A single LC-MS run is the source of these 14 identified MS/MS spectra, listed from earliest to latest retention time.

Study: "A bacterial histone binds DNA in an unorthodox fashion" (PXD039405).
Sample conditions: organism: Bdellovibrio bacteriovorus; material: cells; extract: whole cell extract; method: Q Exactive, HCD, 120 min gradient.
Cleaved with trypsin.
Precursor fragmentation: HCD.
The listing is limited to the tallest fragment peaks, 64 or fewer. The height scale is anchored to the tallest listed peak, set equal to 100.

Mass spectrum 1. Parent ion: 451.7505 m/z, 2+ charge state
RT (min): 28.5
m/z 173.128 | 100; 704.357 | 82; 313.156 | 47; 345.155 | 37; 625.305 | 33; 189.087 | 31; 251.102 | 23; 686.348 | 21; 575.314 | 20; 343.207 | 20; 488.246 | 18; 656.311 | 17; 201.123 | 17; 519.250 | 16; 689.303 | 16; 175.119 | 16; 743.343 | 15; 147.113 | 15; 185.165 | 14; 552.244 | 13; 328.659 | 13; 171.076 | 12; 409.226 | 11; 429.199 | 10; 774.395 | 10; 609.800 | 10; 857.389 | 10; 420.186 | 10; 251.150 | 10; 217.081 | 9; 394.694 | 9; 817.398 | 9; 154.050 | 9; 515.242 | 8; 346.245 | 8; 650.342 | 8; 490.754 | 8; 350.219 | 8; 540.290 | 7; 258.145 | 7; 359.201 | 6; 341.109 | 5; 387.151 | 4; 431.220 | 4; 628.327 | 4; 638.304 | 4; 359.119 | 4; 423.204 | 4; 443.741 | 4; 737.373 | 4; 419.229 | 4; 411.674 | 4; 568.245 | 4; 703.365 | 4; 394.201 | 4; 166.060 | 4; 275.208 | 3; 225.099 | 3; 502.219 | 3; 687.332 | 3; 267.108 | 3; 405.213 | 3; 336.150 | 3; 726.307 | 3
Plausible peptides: {"KAEADIQK": "fairly high"}
Modified residues: none
Chemical formula: C38H67N11O14
Precursor mass error: -0.5 ppm
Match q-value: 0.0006
From protein: Ribosome-recycling factor (frr, P61302)
Annotation: 147.113: y1 +K | 703.365: y6 | 774.395: y7 +A | 515.242: b5 | 628.327: b6 +I | 258.145: y2-NH3

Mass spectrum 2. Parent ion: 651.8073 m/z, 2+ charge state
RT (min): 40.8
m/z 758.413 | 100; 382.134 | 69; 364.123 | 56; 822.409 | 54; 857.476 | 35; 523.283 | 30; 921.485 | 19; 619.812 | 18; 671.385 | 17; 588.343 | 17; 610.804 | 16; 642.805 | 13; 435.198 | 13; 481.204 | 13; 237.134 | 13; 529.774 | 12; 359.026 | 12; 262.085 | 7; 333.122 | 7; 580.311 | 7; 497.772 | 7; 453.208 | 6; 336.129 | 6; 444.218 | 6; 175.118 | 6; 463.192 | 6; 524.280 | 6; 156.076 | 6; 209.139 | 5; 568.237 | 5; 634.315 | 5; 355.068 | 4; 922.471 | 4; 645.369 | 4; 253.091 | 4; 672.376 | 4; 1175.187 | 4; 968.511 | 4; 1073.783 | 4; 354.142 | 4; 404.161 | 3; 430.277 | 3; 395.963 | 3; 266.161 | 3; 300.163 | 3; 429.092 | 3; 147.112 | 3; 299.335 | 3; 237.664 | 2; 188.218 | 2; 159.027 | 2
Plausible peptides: {"EDHVSM[Oxidation]GTIAAR": "high"}
Modified residues: oxidation on M6
Chemical formula: C52H87N17O20S
Precursor mass error: -2.6 ppm
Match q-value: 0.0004
Annotation: 175.118: y1 +R | 430.277: y4 +IAA | 588.343: y6 +GT | 822.409: y8 +SM[Oxidation] | 921.485: y9 +V | 529.774: y10++ +H | 382.134: b3 +EDH | 481.204: b4 +V | 568.237: b5 +S | 300.163: y3-NH3 | 671.385: y7-CH4SO | 758.413: y8-CH4SO | 497.772: y10-CH4SO++ | 364.123: b3-H2O | 463.192: b4-H2O | 354.142: a3 | 453.208: a4 | 619.812: parent-CH4SO++ | 642.805: parent-H2O++ | 209.139: internal-HV-CO | 237.134: internal-HV | 253.091: internal-DH

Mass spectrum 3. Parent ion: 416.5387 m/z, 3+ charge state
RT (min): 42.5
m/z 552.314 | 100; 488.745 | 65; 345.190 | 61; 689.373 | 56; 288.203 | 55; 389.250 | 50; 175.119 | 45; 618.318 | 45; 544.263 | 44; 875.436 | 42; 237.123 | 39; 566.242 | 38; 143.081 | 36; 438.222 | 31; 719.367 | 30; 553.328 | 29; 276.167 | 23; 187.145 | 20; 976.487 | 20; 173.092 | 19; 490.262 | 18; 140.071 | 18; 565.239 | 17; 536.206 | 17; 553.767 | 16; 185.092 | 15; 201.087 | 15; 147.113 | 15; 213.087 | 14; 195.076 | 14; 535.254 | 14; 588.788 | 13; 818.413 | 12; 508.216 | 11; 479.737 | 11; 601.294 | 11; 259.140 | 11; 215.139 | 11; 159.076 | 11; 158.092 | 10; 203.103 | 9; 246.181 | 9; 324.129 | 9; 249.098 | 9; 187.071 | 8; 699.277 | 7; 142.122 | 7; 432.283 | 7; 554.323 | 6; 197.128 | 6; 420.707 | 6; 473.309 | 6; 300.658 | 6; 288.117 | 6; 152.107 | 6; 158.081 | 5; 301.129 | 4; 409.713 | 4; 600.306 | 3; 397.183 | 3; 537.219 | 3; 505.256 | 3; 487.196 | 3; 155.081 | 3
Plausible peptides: {"AAETGEHYITR": "high"}
Modified residues: none
Chemical formula: C53H82N16O19
Precursor mass error: +0.0 ppm
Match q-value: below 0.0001
Annotation: 175.119: y1 +R | 276.167: y2 +T | 389.250: y3 +I | 552.314: y4 +Y | 689.373: y5 +H | 345.190: y5++ | 818.413: y6 +E | 409.713: y6++ | 875.436: y7 +G | 438.222: y7++ | 976.487: y8 +T | 488.745: y8++ | 588.788: y10++ +AE | 143.081: b2 +AA | 158.092: y1-NH3 | 259.140: y2-NH3 | 479.737: y8-H2O++ | 544.263: y9-H2O++ | 159.076: internal-TG | 173.092: internal-AE-CO | 187.071: internal-GE | 187.145: internal-IT-CO | 197.128: internal-IT-H2O | 201.087: internal-AE | 215.139: internal-IT | 288.117: internal-ETG | 301.129: internal-HY | 324.129: internal-GEH | 487.196: internal-GEHY

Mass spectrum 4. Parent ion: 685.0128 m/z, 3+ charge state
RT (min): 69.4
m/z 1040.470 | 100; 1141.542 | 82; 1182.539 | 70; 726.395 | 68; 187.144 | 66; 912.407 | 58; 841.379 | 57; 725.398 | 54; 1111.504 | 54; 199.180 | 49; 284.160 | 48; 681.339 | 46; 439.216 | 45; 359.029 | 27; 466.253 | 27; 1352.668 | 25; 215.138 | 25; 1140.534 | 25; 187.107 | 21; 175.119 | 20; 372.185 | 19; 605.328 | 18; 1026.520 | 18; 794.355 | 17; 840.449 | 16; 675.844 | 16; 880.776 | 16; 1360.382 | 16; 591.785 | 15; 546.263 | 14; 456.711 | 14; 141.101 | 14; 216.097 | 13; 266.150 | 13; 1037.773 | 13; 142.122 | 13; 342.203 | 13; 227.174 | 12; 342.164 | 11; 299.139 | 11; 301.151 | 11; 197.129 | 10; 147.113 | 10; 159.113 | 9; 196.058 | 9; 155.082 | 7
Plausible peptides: {"ITSVSNVAVAAGAAC[Carbamidomethyl]GGTPHGR": "fairly high"}
Modified residues: carbamidomethylation on C15
Chemical formula: C84H141N29O29S
Precursor mass error: -0.2 ppm
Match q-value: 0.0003
From protein: Cell wall surface anchor family protein (Bd2872, Q6MJA9)
Annotation: 175.119: y1 +R | 466.253: y4 +PHG | 681.339: y7 +GGT | 841.379: y8 +C[Carbamidomethyl] | 912.407: y9 +A | 456.711: y9++ | 1040.470: y11 +GA | 1111.504: y12 +A | 1182.539: y13 +A | 591.785: y13++ | 1352.668: y15 +AV | 215.138: b2 +IT | 197.129: b2-H2O | 284.160: b3-H2O | 187.144: a2 | 159.113: internal-SV-CO | 187.107: internal-SV | 216.097: internal-GGT | 301.151: internal-VSN | 372.185: internal-SNVA

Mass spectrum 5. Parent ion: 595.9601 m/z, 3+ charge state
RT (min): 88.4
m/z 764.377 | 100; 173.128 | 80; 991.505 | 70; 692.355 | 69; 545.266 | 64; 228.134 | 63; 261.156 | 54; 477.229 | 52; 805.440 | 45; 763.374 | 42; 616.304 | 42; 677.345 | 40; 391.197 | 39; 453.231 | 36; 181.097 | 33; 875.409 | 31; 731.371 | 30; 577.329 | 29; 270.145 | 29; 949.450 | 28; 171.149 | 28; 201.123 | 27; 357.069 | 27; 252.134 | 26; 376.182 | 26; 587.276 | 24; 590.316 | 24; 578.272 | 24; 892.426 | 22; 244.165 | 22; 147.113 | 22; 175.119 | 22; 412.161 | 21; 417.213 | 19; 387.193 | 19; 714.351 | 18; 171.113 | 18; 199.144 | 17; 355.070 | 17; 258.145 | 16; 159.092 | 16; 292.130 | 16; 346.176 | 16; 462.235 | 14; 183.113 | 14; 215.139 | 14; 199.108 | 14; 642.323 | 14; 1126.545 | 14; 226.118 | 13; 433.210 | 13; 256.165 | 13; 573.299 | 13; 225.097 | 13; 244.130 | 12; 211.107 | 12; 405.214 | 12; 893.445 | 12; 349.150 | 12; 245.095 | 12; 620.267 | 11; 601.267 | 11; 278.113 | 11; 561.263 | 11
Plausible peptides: {"LNYAPTAYQSSLTDNK": "high"}
Modified residues: none
Chemical formula: C78H120N20O28
Precursor mass error: +0.2 ppm
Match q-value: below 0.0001
From protein: Porin (Bd0425, Q6MQN6)
Annotation: 147.113: y1 +K | 261.156: y2 +N | 376.182: y3 +D | 477.229: y4 +T | 590.316: y5 +L | 677.345: y6 +S | 764.377: y7 +S | 1126.545: y10 +AYQ | 228.134: b2 +LN | 391.197: b3 +Y | 462.235: b4 +A | 731.371: b7 +PTA | 244.130: y2-NH3 | 875.409: y8-NH3 | 211.107: b2-NH3 | 642.323: b6-H2O | 714.351: b7-NH3 | 252.134: internal-APT-H2O | 270.145: internal-APT | 349.150: internal-NYA | 433.210: internal-YAPT | 561.263: internal-PTAYQ
Likely interfering peptide: QNWFAPTGDR (2+), giving 175.119: y1 | 545.266: y5 | 616.304: y6 | 763.374: y7 | 949.450: y8

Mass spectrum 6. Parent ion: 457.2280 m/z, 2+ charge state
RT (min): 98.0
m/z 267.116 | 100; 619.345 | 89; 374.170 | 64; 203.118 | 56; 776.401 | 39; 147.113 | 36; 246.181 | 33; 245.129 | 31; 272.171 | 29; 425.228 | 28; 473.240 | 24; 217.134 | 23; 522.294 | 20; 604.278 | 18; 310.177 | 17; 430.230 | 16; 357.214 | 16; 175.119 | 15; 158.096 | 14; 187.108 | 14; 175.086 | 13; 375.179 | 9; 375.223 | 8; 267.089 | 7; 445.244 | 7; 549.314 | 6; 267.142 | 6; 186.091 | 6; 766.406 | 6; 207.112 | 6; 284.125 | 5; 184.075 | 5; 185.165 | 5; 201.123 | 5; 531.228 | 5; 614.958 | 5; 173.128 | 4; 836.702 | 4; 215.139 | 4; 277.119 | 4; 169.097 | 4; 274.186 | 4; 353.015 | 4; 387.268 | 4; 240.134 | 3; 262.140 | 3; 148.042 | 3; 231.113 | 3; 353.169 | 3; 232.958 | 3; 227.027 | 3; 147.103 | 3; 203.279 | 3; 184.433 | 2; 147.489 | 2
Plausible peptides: {"M[Oxidation]FPFEVK": "high"}
Modified residues: oxidation on M1
Chemical formula: C44H64N8O11S
Precursor mass error: -0.1 ppm
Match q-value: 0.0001
From protein: Protein-glutamate methylesterase/protein-glutamine glutaminase (cheB, P62635)
Annotation: 147.113: y1 +K | 246.181: y2 +V | 375.223: y3 +E | 522.294: y4 +F | 619.345: y5 +P | 310.177: y5++ | 766.406: y6 +F | 357.214: y3-H2O | 231.113: b2-CH4SO | 604.278: b5-CH4SO | 267.116: a2 | 425.228: parent-CH4SO++ | 374.170: internal-PFE | 473.240: internal-PFEV

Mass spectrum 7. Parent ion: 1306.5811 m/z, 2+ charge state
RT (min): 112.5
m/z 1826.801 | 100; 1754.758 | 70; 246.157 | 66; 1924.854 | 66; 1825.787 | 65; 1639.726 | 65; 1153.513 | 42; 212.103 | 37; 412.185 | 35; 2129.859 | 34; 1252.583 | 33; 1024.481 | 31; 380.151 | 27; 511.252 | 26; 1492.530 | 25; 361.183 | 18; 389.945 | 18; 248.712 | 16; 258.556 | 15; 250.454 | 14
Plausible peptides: {"FEPNAEVADGGC[Carbamidomethyl]IVETNYGEVDAR": "fairly high"}
Modified residues: carbamidomethylation on C12
Chemical formula: C110H166N30O42S
Precursor mass error: -0.8 ppm
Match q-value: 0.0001
From protein: Flagellar assembly protein FliH (B9G79_02460, A0A1Z3N4W5)
Annotation: 246.157: y2 +AR | 361.183: y3 +D | 1024.481: y9 | 1153.513: y10 +E | 1252.583: y11 +V | 1639.726: y15 | 1754.758: y16 +D | 1825.787: y17 +A | 1924.854: y18 +V | 212.103: internal-PN | 412.185: internal-EPNA | 511.252: internal-PNAEV | 1826.801: y17 iso1

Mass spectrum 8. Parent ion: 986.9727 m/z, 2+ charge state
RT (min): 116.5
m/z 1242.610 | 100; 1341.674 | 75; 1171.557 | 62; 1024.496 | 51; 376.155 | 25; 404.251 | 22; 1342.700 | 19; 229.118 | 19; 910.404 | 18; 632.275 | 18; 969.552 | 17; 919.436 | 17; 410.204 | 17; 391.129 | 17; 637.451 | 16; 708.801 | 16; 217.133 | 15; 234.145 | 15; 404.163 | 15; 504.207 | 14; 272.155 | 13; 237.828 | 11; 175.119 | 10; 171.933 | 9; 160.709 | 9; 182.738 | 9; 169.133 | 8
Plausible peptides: {"IDM[Oxidation]QQVAFTQFDEAVSK": "high"}
Modified residues: oxidation on M3
Chemical formula: C86H133N21O30S
Precursor mass error: +3.1 ppm
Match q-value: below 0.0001
From protein: histidine kinase (B9G79_02905, A0A1Z3N542)
Annotation: 234.145: y2 +SK | 404.251: y4 +AV | 1024.496: y9 | 1171.557: y10 +F | 1242.610: y11 +A | 1341.674: y12 +V | 229.118: b2 +ID | 376.155: b3 +M[Oxidation] | 504.207: b4 +Q | 632.275: b5 +Q | 391.129: internal-DM[Oxidation]Q | 404.163: internal-M[Oxidation]QQ

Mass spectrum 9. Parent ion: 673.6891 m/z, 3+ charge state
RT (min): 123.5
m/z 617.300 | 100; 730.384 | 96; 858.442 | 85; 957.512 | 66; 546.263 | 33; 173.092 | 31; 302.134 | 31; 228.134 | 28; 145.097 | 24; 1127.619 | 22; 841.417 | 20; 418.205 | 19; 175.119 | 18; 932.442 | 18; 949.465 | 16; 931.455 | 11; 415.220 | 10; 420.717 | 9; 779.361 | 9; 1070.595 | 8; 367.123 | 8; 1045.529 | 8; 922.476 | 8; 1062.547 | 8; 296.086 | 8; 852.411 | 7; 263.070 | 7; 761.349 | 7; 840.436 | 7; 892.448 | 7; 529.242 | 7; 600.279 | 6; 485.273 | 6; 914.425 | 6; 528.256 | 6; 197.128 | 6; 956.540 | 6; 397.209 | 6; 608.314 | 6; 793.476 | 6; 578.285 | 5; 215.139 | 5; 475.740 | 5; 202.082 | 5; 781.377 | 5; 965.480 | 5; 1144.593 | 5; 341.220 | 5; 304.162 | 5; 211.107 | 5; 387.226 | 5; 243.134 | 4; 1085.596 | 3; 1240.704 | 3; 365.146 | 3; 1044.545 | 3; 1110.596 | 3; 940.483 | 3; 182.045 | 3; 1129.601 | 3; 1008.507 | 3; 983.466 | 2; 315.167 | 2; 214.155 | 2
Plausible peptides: {"TAELYSNLGIVQLAQNER": "high"}
Modified residues: none
Chemical formula: C87H143N25O30
Precursor mass error: +1.1 ppm
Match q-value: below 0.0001
From protein: Adventurous gliding motility protein T (B9G79_14340, A0A1Z3NB13)
Annotation: 175.119: y1 +R | 304.162: y2 +E | 418.205: y3 +N | 546.263: y4 +Q | 617.300: y5 +A | 730.384: y6 +L | 858.442: y7 +Q | 957.512: y8 +V | 1070.595: y9 +I | 1127.619: y10 +G | 1240.704: y11 +L | 173.092: b2 +TA | 302.134: b3 +E | 415.220: b4 +L | 578.285: b5 +Y | 779.361: b7 +SN | 892.448: b8 +L | 949.465: b9 +G | 1062.547: b10 +I | 528.256: y4-H2O | 529.242: y4-NH3 | 600.279: y5-NH3 | 840.436: y7-H2O | 841.417: y7-NH3 | 420.717: y7-H2O++ | 940.483: y8-NH3 | 1110.596: y10-NH3 | 397.209: b4-H2O | 761.349: b7-H2O | 931.455: b9-H2O | 932.442: b9-NH3 | 1044.545: b10-H2O | 1045.529: b10-NH3 | 1144.593: b11-NH3 | 145.097: a2 | 387.226: a4 | 202.082: internal-SN | 215.139: internal-EL-CO | 228.134: internal-NL | 243.134: internal-EL | 315.167: internal-SNL | 341.220: internal-IVQ | 365.146: internal-YSN

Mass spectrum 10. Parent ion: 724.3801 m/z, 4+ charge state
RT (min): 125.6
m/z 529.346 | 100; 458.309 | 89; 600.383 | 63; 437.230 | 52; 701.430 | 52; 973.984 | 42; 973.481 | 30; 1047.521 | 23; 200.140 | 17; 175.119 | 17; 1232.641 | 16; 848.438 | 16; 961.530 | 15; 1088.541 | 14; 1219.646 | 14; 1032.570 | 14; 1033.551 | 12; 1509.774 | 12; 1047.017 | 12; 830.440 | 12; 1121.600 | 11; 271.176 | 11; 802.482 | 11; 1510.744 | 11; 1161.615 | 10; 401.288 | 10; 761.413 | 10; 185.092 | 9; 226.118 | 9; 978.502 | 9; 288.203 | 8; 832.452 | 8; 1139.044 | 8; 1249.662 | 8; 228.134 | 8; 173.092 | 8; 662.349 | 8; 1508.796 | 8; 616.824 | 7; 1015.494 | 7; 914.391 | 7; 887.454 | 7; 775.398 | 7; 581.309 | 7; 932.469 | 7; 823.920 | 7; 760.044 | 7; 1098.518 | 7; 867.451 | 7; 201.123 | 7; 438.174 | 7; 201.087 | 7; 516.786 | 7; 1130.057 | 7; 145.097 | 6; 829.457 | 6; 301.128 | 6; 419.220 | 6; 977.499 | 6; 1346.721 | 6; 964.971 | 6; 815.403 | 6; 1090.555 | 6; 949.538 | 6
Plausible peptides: {"WLHPQVSLAEALYHQGDFTTAAGILR": "high"}
Modified residues: none
Chemical formula: C133H200N36O37
Precursor mass error: +1.3 ppm
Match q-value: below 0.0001
From protein: Uncharacterized protein (Bd0075, Q6MRK3)
Annotation: 175.119: y1 +R | 288.203: y2 +L | 401.288: y3 +I | 458.309: y4 +G | 529.346: y5 +A | 600.383: y6 +A | 701.430: y7 +T | 802.482: y8 +T | 949.538: y9 +F | 1121.600: y11 +GD | 1249.662: y12 +Q | 775.398: y14++ +YH | 867.451: y16++ +AL | 437.230: b3 +WLH | 662.349: b5 +PQ | 761.413: b6 +V | 848.438: b7 +S | 961.530: b8 +L | 1032.570: b9 +A | 516.786: b9++ | 1161.615: b10 +E | 581.309: b10++ | 1232.641: b11 +A | 616.824: b11++ | 1508.796: b13 +LY | 887.454: b15++ +HQ | 973.481: b17++ +GD | 1047.017: b18++ +F | 271.176: y2-NH3 | 419.220: b3-H2O | 830.440: b7-H2O | 964.971: b17-NH3++ | 1088.541: b19-H2O++ | 1139.044: b20-H2O++ | 145.097: internal-TA-CO | 173.092: internal-TA | 200.140: internal-QV-CO | 201.087: internal-AE | 201.123: internal-SL | 226.118: internal-PQ | 228.134: internal-QV | 301.128: internal-YH | 438.174: internal-HQGD | 973.984: b17++ iso1 | 1047.521: b18++ iso1

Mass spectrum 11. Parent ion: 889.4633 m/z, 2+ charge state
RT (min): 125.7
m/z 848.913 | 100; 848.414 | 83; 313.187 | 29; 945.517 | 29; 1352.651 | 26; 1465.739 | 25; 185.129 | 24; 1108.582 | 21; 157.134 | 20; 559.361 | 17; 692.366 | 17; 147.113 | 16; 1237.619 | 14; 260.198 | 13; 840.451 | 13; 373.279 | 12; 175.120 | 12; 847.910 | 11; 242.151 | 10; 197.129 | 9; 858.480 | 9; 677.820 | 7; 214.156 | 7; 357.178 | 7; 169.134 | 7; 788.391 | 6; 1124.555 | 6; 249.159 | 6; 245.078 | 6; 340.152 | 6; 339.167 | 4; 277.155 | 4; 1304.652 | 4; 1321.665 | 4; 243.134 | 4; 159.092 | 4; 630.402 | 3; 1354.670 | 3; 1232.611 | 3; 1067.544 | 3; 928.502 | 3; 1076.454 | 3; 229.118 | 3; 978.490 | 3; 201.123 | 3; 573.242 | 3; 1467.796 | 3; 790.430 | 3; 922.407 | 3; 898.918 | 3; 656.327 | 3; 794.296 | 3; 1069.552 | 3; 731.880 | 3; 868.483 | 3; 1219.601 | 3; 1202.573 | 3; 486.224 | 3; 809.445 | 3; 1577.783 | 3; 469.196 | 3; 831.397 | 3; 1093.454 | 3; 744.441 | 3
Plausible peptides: {"ALQLDEYSNNAWLLK": "high"}
Modified residues: none
Chemical formula: C81H124N20O25
Precursor mass error: +4.2 ppm
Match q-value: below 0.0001
From protein: Uncharacterized protein (Bd3018, Q6MIX7)
Annotation: 147.113: y1 +K | 260.198: y2 +L | 373.279: y3 +L | 559.361: y4 +W | 630.402: y5 +A | 744.441: y6 +N | 858.480: y7 +N | 945.517: y8 +S | 1108.582: y9 +Y | 1237.619: y10 +E | 1352.651: y11 +D | 1465.739: y12 +L | 185.129: b2 +AL | 313.187: b3 +Q | 928.502: y8-NH3 | 1219.601: y10-H2O | 788.391: y13-H2O++ | 157.134: a2 | 201.123: internal-LD-CO | 214.156: internal-LQ-CO | 229.118: internal-LD | 242.151: internal-LQ | 245.078: internal-DE | 357.178: internal-QLD | 486.224: internal-QLDE | 159.092: W immonium

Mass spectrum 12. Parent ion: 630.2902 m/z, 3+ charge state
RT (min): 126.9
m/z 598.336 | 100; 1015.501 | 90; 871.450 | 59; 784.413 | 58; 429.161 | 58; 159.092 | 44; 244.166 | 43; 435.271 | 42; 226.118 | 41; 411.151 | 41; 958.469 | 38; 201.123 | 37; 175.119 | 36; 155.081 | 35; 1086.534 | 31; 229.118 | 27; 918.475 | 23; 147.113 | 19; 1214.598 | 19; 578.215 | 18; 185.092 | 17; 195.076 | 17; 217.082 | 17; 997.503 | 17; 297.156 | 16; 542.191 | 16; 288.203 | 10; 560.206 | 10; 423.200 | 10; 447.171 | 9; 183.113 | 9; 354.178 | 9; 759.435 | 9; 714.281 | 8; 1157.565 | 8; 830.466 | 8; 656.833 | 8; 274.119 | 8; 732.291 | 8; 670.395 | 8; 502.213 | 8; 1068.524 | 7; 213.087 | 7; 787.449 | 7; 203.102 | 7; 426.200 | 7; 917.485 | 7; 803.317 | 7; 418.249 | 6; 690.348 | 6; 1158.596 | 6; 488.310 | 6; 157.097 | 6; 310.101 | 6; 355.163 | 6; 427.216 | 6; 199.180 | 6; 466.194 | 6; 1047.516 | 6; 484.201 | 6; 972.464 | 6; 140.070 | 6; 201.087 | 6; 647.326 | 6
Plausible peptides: {"ETDTMPGAAGSSWYFLR": "high"}
Modified residues: none
Chemical formula: C84H121N21O27S
Precursor mass error: +1.4 ppm
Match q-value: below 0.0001
From protein: Leucine--tRNA ligase (leuS, Q6MQU3)
Annotation: 175.119: y1 +R | 288.203: y2 +L | 435.271: y3 +F | 598.336: y4 +Y | 784.413: y5 +W | 871.450: y6 +S | 958.469: y7 +S | 1015.501: y8 +G | 1086.534: y9 +A | 1157.565: y10 +A | 1214.598: y11 +G | 447.171: b4 | 578.215: b5 +M | 732.291: b7 +PG | 803.317: b8 +A | 418.249: y3-NH3 | 427.216: y6-H2O++ | 997.503: y8-H2O | 1068.524: y9-H2O | 647.326: y12-H2O++ | 213.087: b2-H2O | 429.161: b4-H2O | 560.206: b5-H2O | 714.281: b7-H2O | 203.102: a2 | 155.081: internal-PG | 217.082: internal-TD | 226.118: internal-PGA | 274.119: internal-SW | 297.156: internal-PGAA | 354.178: internal-PGAAG | 159.092: W immonium

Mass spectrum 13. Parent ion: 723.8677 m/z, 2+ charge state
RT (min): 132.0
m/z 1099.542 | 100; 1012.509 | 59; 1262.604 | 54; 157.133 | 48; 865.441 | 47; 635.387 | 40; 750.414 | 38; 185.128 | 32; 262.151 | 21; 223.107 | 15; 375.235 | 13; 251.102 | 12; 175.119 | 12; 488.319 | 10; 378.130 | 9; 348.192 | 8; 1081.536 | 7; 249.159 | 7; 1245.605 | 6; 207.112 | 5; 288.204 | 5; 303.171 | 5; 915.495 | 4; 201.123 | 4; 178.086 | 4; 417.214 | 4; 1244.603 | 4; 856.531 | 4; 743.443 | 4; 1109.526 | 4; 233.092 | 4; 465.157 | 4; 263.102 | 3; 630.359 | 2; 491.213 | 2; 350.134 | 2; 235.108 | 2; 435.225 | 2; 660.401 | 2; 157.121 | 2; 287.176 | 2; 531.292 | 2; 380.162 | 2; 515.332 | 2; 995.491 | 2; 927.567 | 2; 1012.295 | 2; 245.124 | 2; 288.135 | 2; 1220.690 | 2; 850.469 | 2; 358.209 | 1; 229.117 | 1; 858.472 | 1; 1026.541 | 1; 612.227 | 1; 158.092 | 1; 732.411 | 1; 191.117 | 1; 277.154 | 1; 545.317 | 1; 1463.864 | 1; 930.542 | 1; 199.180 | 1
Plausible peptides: {"ALYSFDDFLISR": "high"}
Modified residues: none
Chemical formula: C68H99N15O20
Precursor mass error: +1.2 ppm
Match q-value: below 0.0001
Annotation: 175.119: y1 +R | 262.151: y2 +S | 375.235: y3 +I | 488.319: y4 +L | 635.387: y5 +F | 750.414: y6 +D | 865.441: y7 +D | 1012.509: y8 +F | 1099.542: y9 +S | 1262.604: y10 +Y | 185.128: b2 +AL | 348.192: b3 +Y | 435.225: b4 +S | 158.092: y1-NH3 | 245.124: y2-NH3 | 358.209: y3-NH3 | 732.411: y6-H2O | 995.491: y8-NH3 | 1081.536: y9-H2O | 1244.603: y10-H2O | 417.214: b4-H2O | 157.133: a2 | 201.123: internal-IS | 207.112: internal-SF-CO | 223.107: internal-YS-CO | 233.092: internal-YS-H2O | 235.108: internal-SF | 249.159: internal-LY-CO | 251.102: internal-YS | 263.102: internal-FD | 277.154: internal-LY | 350.134: internal-SFD | 378.130: internal-FDD | 491.213: internal-DDFL | 1245.605: y10-H2O iso1

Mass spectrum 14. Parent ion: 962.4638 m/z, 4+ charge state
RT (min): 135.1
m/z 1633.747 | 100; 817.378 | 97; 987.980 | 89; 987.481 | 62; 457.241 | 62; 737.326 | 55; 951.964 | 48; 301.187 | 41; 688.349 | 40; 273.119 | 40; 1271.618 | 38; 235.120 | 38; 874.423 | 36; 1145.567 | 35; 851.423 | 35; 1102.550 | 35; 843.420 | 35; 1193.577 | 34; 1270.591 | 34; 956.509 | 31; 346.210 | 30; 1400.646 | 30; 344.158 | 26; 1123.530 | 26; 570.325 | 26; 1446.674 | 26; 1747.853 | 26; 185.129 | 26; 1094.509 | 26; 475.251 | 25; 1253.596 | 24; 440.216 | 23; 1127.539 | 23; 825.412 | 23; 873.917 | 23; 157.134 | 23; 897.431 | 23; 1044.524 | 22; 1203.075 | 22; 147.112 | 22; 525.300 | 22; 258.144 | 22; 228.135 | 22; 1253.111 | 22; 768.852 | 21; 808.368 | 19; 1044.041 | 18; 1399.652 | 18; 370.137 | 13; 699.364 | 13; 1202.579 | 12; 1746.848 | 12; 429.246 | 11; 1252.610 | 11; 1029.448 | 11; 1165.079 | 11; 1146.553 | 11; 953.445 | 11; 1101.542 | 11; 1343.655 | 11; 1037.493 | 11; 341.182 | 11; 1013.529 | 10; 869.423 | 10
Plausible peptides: {"IASGQIESGIGGGTDTNSDIAGVLPHEFSWIMMEAQK": "high"}
Modified residues: none
Chemical formula: C166H260N44O57S2
Precursor mass error: +0.5 ppm
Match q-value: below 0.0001
From protein: Acetyl-CoA acetyltransferase (B9G79_08785, A0A1Z3N869)
Annotation: 147.112: y1 +K | 346.210: y3 +AQ | 475.251: y4 +E | 737.326: y6 +MM | 1123.530: y9 +SWI | 1270.591: y10 +F | 1399.652: y11 +E | 768.852: y12++ +H | 1633.747: y13 +P | 817.378: y13++ | 1746.848: y14 +L | 873.917: y14++ | 951.964: y16++ +GV | 987.481: y17++ +A | 1044.041: y18++ +I | 1101.542: y19++ +D | 1252.610: y22++ +TNS | 185.129: b2 +IA | 457.241: b5 +SGQ | 570.325: b6 +I | 699.364: b7 +E | 843.420: b9 +SG | 956.509: b10 +I | 1013.529: b11 +G | 1343.655: b15 | 258.144: y2-NH3 | 808.368: y13-H2O++ | 1193.577: y21-NH3++ | 440.216: b5-NH3 | 825.412: b9-H2O | 157.134: a2 | 429.246: a5 | 228.135: internal-GIG | 235.120: internal-PH | 273.119: internal-SGQ | 344.158: internal-ASGQ | 874.423: y14++ iso1 | 987.980: y17++ iso1 | 1253.111: y22++ iso1 | 1400.646: y11 iso1